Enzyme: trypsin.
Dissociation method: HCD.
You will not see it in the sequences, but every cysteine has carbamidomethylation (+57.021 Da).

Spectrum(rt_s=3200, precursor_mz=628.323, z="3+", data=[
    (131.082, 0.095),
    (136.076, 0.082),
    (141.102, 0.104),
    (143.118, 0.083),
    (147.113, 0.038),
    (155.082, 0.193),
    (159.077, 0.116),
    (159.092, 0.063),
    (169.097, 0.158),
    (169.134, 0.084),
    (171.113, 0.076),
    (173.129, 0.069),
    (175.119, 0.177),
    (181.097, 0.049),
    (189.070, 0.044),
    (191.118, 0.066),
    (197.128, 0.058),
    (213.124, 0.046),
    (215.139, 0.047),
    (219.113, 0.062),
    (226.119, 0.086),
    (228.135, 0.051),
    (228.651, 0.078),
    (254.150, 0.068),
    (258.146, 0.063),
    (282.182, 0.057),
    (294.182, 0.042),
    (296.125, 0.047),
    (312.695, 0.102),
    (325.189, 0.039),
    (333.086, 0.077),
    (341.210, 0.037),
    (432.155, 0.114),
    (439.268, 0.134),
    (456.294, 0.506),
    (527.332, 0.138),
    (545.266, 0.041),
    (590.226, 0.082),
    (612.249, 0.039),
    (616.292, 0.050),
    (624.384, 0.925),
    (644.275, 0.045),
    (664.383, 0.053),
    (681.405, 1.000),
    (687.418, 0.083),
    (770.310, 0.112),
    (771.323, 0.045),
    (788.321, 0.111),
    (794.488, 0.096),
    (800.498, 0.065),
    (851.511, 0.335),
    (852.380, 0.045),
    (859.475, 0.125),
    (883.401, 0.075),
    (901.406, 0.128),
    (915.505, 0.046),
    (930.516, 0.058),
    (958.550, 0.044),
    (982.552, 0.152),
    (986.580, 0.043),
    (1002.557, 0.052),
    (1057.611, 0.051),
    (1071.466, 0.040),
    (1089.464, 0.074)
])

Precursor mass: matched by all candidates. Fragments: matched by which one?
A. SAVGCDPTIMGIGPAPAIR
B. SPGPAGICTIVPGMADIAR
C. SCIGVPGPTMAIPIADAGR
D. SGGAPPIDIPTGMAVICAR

SAVGCDPTIMGIGPAPAIR, labeled A.

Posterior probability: 0.99
Explained peaks: 131.082 [a2] | 141.102 [int. PA-CO] | 143.118 [int. AV-CO] | 155.082 [int. GP] | 159.077 [b2] | 169.097 [int. PA] | 171.113 [int. AV] | 175.119 [y1] | 189.070 [int. MG] | 197.128 [int. TI-H2O] | 215.139 [int. TI] | 226.119 [int. GPA] | 228.135 [int. AVG] | 228.651 [y4++] | 258.146 [b3] | 282.182 [int. PAI] | 312.695 [y6++] | 325.189 [int. GIGP] | 333.086 [int. GCD] | 341.210 [y7++] | 432.155 [int. VGCD] | 439.268 [y4-NH3] | 456.294 [y4] | 527.332 [y5] | 590.226 [b6] | 624.384 [y6] | 664.383 [y7-NH3] | 681.405 [y7] | 770.310 [b8-H2O] | 788.321 [b8] | 794.488 [y8] | 851.511 [y9] | 883.401 [b9-H2O] | 901.406 [b9] | 982.552 [y10] | 1071.466 [b11-H2O] | 1089.464 [b11]